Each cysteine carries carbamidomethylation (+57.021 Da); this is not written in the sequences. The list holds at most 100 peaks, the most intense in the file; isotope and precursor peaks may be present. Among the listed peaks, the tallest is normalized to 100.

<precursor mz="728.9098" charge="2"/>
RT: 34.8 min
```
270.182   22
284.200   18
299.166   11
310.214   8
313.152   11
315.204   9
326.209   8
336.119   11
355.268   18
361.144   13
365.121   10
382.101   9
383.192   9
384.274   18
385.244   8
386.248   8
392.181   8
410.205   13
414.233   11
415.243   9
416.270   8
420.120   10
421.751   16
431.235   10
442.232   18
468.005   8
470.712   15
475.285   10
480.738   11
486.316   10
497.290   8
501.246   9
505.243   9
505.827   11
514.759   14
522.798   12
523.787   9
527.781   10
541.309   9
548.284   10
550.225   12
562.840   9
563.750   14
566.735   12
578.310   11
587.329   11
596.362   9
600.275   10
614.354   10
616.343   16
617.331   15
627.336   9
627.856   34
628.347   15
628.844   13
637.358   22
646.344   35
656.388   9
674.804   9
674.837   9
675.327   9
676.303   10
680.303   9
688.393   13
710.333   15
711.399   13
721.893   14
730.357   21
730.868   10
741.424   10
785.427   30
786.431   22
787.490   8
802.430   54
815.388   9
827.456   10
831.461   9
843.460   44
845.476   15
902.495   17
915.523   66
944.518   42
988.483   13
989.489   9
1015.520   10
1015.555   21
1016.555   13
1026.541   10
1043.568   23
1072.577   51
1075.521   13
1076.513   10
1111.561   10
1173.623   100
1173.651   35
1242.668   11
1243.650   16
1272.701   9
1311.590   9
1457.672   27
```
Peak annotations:
ion	m/z
b(3)	284.20
b(4)	385.24
y(12)-H2O 2+	527.78
y(5)-H2O	541.31
y(13)-H2O 2+	578.31
b(7)	614.35
y(6)	616.34
y(14)-H2O 2+	627.86
y(14)-NH3 2+	628.35
y(14)-NH3 2+ iso1	628.84
y(9)	843.46
y(10)	944.52
y(11)	1015.56
y(11) iso1	1016.56
y(12)	1072.58
y(13)	1173.62
y(14)	1272.70
Plausible peptides:
1. ALVTGATGGLGEAIAR | strong
Modifications: none | Matched intensity: 27% | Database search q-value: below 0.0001 | From protein: 3-oxoacyl-[acyl-carrier-protein] reductase (fabG, Q57EQ9) | Position in protein: 9-24 | Taxon: Brucella abortus | Order not fixed by the main ion series: A1-L2, G8-L10, G11-R16

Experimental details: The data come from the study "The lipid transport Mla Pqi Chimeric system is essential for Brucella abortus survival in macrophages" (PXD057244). Sample organism: Brucella abortus. Experimental condition: material: cell lysate; extract: Strep-tag affinity pull-down of MpcA (MagStrep XT beads). The peptides result from digestion with trypsin. Mass spectrometer: timsTOF Pro.